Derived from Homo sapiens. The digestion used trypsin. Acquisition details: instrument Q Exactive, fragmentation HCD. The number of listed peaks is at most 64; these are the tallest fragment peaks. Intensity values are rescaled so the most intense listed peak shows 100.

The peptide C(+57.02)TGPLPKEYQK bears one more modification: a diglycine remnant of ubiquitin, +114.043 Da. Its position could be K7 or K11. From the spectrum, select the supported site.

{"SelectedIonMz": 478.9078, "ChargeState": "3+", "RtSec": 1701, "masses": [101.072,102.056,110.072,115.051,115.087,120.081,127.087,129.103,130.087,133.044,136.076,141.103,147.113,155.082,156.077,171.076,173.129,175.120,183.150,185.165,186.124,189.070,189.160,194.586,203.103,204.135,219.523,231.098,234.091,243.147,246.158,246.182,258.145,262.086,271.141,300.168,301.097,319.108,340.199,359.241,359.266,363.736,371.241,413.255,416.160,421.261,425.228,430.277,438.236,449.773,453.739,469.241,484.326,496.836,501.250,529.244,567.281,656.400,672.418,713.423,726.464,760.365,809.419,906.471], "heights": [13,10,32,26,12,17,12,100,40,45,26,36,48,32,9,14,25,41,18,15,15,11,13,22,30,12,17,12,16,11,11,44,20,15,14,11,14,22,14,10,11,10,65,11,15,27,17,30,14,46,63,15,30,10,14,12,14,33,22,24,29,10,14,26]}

The residue carrying it is K7: C(+57.02)TGPLPK(+114.04)EYQK. Supporting ion data: y1 at 147.113, y3 at 438.236 and y4 at 567.281. Fit: K7, not K11.

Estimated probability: 0.99
Fragment ions: 101.072 imm. Q; 102.056 imm. E; 129.103 y1-H2O; 130.087 y1-NH3; 133.044 a1; 136.076 imm. Y; 147.113 y1; 234.091 a2; 258.145 y2-NH3; 262.086 b2; 301.097 b3-H2O; 319.108 b3; 416.160 b4; 438.236 y3; 453.739 y6(2+); 469.241 PK(+114.04)E internal; 501.250 a5; 529.244 b5; 567.281 y4; 760.365 PK(+114.04)EYQ internal; 809.419 y5; 906.471 y6